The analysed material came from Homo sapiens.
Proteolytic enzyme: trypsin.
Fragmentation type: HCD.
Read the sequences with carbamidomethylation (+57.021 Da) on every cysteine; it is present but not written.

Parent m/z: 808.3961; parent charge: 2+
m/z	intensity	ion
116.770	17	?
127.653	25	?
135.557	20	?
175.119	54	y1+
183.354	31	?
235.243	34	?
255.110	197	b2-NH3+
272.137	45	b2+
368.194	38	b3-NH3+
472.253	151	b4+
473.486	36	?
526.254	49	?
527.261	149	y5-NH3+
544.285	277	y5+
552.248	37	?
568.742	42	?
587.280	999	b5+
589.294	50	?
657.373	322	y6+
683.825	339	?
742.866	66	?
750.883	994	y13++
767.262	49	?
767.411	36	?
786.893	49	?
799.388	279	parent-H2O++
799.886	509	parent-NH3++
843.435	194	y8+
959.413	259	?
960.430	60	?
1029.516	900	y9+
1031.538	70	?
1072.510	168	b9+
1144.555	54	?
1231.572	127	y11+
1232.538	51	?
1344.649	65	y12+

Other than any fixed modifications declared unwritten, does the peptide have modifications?
No, none.

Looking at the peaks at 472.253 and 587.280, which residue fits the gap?
The distance between the peaks is 115.027, which fits the residue mass of aspartate (D), 115.027.

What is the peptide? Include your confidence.
#1 DRISDWGELPNGTR, 0.99

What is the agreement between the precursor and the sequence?
The m/z calculates to 808.3948, so the error is +1.6 ppm.